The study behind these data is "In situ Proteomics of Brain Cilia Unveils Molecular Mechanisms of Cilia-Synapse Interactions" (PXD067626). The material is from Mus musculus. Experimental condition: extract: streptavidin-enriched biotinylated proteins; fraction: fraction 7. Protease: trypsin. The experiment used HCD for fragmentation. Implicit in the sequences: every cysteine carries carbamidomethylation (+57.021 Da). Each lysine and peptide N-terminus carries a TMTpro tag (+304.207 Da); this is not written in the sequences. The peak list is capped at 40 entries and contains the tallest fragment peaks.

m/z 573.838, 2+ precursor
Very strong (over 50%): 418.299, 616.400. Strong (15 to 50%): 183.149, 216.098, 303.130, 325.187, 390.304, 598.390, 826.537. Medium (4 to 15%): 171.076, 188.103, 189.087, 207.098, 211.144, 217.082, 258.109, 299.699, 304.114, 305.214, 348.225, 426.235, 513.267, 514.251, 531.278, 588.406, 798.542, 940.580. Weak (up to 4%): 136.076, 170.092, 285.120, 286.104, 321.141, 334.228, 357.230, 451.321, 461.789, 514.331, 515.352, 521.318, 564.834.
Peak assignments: 207.098: y2 +TS | 321.141: y3 +N | 531.278: y5 +PL | 418.299: b1 +I | 515.352: b2 +P | 616.400: b3 +T | 826.537: b5 +PL | 940.580: b6 +N | 189.087: y2-H2O | 303.130: y3-H2O | 304.114: y3-NH3 | 513.267: y5-H2O | 514.251: y5-NH3 | 598.390: b3-H2O | 390.304: a1 | 588.406: a3 | 798.542: a5 | 564.834: prec-H2O 2+ | 183.149: internal-PL-CO | 188.103: internal-NT-CO | 211.144: internal-PL | 216.098: internal-NT | 325.187: internal-PLN | 426.235: internal-TPLN | 305.214: intact tag
Peptide: IPTPLNTS, confident, 98%
Calculated monoisotopic mass: 1145.6617 Da
Intensity explained: 88%
Bonds covered: 5 of 7
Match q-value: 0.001